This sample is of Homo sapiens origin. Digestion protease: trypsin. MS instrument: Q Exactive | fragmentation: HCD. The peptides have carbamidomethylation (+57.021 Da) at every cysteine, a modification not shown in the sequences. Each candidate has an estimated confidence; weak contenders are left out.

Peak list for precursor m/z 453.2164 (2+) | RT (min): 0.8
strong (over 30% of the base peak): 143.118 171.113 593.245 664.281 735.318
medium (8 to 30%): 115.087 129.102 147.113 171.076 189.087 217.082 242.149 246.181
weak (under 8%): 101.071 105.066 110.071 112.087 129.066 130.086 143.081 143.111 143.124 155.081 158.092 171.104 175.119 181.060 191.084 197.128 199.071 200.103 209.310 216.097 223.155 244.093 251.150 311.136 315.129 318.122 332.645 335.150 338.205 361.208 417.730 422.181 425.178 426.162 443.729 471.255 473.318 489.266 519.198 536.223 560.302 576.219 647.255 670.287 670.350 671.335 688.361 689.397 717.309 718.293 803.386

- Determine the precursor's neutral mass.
  The calculation (m/z − 1.00728) × 2 returns 904.418 Da.

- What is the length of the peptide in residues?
  It has 9 residues.

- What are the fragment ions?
  175.119	y1
335.150	y2
422.181	y3
536.223	y4
593.245	y5
664.281	y6
332.645	y6++
735.318	y7
171.113	b2
242.149	b3
158.092	y1-NH3
318.122	y2-NH3
519.198	y4-NH3
576.219	y5-NH3
647.255	y6-NH3
717.309	y7-H2O
718.293	y7-NH3
143.118	a2
101.071	internal-AG-CO
115.087	internal-AA-CO
129.066	internal-AG
143.081	internal-AA
200.103	internal-AAG
112.087	R-NH3 immonium

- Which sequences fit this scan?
  - AVAAGNSCR (prob. 99%)

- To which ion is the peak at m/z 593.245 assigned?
  Ion: y5. m/z: 593.245. Corresponds to the last 5 residues (GNSCR), charge 1+.